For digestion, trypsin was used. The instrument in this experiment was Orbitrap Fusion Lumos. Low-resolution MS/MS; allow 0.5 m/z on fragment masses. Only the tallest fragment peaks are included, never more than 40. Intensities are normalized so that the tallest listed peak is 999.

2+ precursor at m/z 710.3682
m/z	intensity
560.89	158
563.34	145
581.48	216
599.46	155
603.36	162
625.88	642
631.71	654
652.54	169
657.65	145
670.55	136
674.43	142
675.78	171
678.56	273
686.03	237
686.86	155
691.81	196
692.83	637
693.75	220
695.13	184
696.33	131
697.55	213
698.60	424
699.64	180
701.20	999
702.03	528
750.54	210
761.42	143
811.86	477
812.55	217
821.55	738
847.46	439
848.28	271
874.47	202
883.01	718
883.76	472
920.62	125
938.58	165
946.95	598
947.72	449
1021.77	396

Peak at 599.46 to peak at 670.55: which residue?
Measured gap 71.09 versus residue mass 71.04: a match to alanine (A).

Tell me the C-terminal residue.
The residue is arginine (R).

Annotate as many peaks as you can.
[(701.20, "parent-H2O 2+"), (821.55, "y7"), (1021.77, "y9"), (581.48, "b6-H2O"), (750.54, "y6"), (652.54, "b7-H2O"), (603.36, "y5"), (599.46, "b6"), (670.55, "b7"), (920.62, "y8")]

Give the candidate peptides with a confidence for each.
SLVVTVAM(ox)NEQGR
Assignment confidence: near certain, 99%
Next best: none found

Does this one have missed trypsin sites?
No.